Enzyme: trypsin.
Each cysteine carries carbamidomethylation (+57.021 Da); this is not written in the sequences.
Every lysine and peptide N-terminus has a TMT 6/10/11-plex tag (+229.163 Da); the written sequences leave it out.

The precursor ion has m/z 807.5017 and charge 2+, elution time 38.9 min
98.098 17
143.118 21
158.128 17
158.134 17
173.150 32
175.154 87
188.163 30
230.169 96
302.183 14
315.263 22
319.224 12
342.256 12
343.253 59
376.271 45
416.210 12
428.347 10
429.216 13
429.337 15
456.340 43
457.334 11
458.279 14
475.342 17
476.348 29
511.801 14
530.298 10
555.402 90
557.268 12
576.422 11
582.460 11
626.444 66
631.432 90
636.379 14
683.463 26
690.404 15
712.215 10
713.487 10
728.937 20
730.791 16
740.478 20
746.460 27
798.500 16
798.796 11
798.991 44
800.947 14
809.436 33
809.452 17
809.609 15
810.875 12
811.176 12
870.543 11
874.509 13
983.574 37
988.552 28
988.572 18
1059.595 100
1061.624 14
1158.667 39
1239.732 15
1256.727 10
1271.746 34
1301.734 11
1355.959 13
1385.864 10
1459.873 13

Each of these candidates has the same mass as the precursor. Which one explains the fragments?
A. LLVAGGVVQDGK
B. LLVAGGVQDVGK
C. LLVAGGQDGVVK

C; LLVAGGQDGVVK. The number of matched b and y ions is 14 for A, 14 for B and 18 for C.

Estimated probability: 0.99
Fragment matches: 1059.60 = y9 | 230.17 = tag ion | 631.43 = y4 | 555.40 = b3 | 626.44 = b4 | 343.25 = b1 | 376.27 = y1 | 798.99 = p-NH3 2+ | 456.34 = b2 | 1158.67 = y10 | 983.57 = b8 | 1271.75 = y11 | 746.46 = y5 | 683.46 = b5 | 315.26 = a1 | 740.48 = b6 | 988.57 = y8 | 475.34 = y2 | 798.50 = p-H2O 2+ | 636.38 = y11 2+ | 874.51 = y6 | 457.33 = y2-H2O | 530.30 = y9 2+ | 428.35 = a2